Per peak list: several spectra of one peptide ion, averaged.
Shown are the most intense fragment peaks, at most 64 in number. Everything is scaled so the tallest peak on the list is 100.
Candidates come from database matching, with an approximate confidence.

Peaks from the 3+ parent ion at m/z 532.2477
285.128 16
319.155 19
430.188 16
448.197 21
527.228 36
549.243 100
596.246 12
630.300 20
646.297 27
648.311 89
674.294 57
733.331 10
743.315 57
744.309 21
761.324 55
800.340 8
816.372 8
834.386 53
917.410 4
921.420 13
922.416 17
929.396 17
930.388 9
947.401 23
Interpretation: FHGGQFSWVTEN(deam)GK
ID confidence: near certain, 99%
Modified residues: deamidation on N12
Calculated monoisotopic mass: 1593.7212 Da
Share of listed intensity explained: 94%
Order not fixed by the main ion series: F1-H2, G3-Q5, N12-K14
Ion assignments:
b2: 285.128
y3: 319.155
y4-H2O: 430.188
y4: 448.197
b5: 527.228
y5: 549.243
y6-H2O: 630.300
a6: 646.297
y6: 648.311
b6: 674.294
a7: 733.331
b7-H2O: 743.315
b7-H2O+i: 744.309
b7: 761.324
y7-H2O: 816.372
y7: 834.386
y8: 921.420
b8-H2O: 929.396
b8-H2O+i: 930.388
b8: 947.401

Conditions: Taxonomy: Zea mays. Tandem mass spectra were obtained by CID.